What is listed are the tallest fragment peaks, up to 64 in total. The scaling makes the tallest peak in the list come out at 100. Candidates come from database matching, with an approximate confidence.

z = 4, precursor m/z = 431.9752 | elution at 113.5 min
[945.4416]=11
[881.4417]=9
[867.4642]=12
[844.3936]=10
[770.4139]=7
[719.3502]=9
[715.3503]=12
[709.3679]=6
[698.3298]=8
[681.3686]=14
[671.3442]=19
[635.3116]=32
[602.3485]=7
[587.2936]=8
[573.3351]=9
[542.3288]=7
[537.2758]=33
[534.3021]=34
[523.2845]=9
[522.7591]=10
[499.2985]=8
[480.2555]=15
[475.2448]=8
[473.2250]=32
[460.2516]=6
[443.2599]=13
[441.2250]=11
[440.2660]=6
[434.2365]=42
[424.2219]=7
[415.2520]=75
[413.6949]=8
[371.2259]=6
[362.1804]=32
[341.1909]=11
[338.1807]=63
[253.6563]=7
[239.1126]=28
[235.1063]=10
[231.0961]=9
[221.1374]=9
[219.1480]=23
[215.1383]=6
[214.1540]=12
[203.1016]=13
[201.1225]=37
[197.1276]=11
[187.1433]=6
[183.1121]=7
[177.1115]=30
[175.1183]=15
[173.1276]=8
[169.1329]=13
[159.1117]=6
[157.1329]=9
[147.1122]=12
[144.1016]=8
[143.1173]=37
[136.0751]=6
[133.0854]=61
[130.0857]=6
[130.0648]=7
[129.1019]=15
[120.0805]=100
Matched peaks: {"147.1122": "y1+ +K", "341.1909": "y3+ +GH", "587.2936": "y5+ +M[Oxidation]V", "715.3503": "y6+ +Q", "844.3936": "y7+ +E", "945.4416": "y8+ +T", "473.2250": "y8++", "522.7591": "y9++ +V", "239.1126": "b2+ +TH", "338.1807": "b3+ +V", "534.3021": "b5+ +PV", "681.3686": "b6+ +F", "129.1019": "y1-H2O+", "130.0857": "y1-NH3+", "698.3298": "y6-NH3+", "413.6949": "y7-H2O++", "881.4417": "y8-CH4SO+", "441.2250": "y8-CH4SO++", "443.2599": "internal-VPVF", "120.0805": "F immonium"}
Best hit: THVPVFVTEQM[Oxidation]VGHK
Match probability: 99%
Runners-up: none
Mods: oxidation on M11; Chemical formula: C77H121N21O22S; Theoretical neutral mass: 1723.8716 Da; Residues the ladder does not order: T1-H2, P4-V5, M11-V12, G13-H14

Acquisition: Conditions of this sample: organism: Synechococcus; treatment: cyanophage infection. Protein digestion was performed with trypsin. How were the spectra acquired? On Q Exactive, using HCD.